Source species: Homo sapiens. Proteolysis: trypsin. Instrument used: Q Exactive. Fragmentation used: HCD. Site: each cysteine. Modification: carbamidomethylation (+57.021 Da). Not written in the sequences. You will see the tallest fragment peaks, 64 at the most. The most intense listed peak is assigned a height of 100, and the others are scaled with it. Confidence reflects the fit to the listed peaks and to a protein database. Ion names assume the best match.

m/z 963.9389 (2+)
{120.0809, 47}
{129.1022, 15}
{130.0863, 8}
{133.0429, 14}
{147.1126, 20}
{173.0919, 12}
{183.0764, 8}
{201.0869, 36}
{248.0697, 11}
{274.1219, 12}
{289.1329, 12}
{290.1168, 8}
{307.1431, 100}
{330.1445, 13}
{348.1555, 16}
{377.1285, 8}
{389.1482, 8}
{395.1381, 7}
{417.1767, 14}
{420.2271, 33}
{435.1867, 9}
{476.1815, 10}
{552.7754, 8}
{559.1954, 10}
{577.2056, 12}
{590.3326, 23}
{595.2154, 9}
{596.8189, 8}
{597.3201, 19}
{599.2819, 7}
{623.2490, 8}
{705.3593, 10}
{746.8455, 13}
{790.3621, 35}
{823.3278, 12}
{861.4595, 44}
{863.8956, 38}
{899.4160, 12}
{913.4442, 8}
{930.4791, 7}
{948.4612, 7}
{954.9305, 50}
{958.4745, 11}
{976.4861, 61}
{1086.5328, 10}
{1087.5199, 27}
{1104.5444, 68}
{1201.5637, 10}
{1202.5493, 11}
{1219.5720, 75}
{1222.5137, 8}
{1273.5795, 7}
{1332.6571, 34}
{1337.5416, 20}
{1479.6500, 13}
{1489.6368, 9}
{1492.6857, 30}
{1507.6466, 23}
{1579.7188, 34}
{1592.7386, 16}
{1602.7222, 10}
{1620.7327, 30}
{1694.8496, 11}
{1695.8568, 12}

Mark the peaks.
  147.1126 y1
  307.1431 y2
  420.2271 y3
  590.3326 y5
  705.3593 y6
  861.4595 y7
  976.4861 y8
  1104.5444 y9
  552.7754 y9++
  1219.5720 y10
  1332.6571 y11
  1492.6857 y12
  746.8455 y12++
  1579.7188 y13
  790.3621 y13++
  863.8956 y14++
  899.4160 y15++
  201.0869 b2
  348.1555 b3
  435.1867 b4
  595.2154 b5
  823.3278 b7
  1222.5137 b10
  1337.5416 b11
  1507.6466 b13
  1620.7327 b14
  129.1022 y1-H2O
  130.0863 y1-NH3
  289.1329 y2-H2O
  290.1168 y2-NH3
  958.4745 y8-H2O
  1086.5328 y9-H2O
  1087.5199 y9-NH3
  1201.5637 y10-H2O
  1202.5493 y10-NH3
  183.0764 b2-H2O
  330.1445 b3-H2O
  417.1767 b4-H2O
  577.2056 b5-H2O
  1489.6368 b13-H2O
  1602.7222 b14-H2O
  173.0919 a2
  1479.6500 a13
  1592.7386 a14
  954.9305 p-H2O++
  248.0697 SC internal
  274.1219 CI internal
  377.1285 FSC-H2O internal
  389.1482 CID internal
  395.1381 FSC internal
  476.1815 SCID internal
  120.0809 Imm-F
  133.0429 Imm-C(cam)

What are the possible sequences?
EAFSCIDQN(+0.98)RDGIICK (99%)

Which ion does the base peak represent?
m/z 307.1431, ion y2, the last 2 residues (CK), charge 1+.

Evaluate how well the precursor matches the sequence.
Theoretical m/z 963.9379; mass error +1.1 ppm.